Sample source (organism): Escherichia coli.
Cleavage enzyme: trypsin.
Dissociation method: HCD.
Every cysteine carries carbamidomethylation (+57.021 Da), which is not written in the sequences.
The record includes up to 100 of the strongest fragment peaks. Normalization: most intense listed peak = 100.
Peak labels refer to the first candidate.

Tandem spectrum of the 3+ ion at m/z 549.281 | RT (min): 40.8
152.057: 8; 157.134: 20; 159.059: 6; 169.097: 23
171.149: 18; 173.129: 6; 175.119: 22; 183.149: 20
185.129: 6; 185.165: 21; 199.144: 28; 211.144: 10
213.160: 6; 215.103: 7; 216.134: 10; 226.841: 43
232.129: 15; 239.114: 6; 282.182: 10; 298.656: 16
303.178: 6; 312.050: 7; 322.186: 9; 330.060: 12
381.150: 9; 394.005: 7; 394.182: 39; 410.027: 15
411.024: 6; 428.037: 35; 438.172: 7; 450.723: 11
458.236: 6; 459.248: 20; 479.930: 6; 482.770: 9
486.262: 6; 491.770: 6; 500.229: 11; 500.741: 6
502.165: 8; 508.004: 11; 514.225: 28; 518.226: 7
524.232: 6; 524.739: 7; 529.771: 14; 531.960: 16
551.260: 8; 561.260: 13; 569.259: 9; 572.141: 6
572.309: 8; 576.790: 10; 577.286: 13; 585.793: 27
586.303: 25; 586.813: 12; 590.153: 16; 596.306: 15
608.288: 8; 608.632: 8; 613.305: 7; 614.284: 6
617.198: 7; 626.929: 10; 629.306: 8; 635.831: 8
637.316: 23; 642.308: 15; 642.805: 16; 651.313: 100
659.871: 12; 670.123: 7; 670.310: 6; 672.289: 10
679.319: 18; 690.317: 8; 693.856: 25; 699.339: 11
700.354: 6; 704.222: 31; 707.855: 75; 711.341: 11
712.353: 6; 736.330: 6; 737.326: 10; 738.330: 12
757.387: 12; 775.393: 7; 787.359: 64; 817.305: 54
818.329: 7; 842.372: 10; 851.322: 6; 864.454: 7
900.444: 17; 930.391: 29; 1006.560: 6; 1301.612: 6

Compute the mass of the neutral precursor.
1644.821 Da, i.e. (m/z − 1.00728) × 3.

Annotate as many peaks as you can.
y2: 232.13
b3: 381.15
b4: 438.17
b5: 551.26
b8++: 458.24
b11++: 585.79
b12: 1301.61
b12++: 651.31
b13++: 707.86
b14++: 757.39
y2-NH3: 215.10
b6-H2O: 670.31
b11-H2O++: 576.79
b12-H2O++: 642.31
b12-NH3++: 642.81
b13-NH3++: 699.34
LHA internal: 322.19

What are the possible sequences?
NEHGLHARPGTMLVN (99%)

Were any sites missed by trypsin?
None present.

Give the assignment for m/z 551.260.
At m/z 551.260 the ion is b5, which denotes the first 5 residues (NEHGL), charge 1+.